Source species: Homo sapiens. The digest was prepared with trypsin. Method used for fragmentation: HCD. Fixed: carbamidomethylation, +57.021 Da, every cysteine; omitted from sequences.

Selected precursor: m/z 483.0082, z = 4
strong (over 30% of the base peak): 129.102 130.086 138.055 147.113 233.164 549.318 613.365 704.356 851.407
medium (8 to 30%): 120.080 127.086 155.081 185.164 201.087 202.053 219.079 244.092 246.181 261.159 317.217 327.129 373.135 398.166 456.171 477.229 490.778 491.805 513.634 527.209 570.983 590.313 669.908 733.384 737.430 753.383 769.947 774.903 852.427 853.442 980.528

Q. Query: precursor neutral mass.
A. The value is 1928.004 Da, the product of (m/z − 1.00728) and 4.

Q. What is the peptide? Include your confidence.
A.
#1 AM[Oxidation]GDAEIKDGERLPLAVK | high

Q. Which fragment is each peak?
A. y1-18 129.102; y1-17 130.086; y1 147.113; b2-64 155.081; b2 219.079; internal-GDA 244.092; y2 246.181; y3 317.217; b4-64 327.129; internal-GDAE 373.135; b5-64 398.166; y9^2 491.805; y14^3 513.634; b6-64 527.209; y10^2 549.318; y16^3 570.983; y11^2 613.365; y12^2 669.908; y14^2 769.947

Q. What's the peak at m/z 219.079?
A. The signal at m/z 219.079 corresponds to b2, namely the first 2 residues (AM), charge 1+.

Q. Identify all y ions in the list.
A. y1, y2, y3, y9, y10, y11, y12, y14 and y16.

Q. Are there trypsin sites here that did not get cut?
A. Missed cleavage count: 2; located after K8 and R12.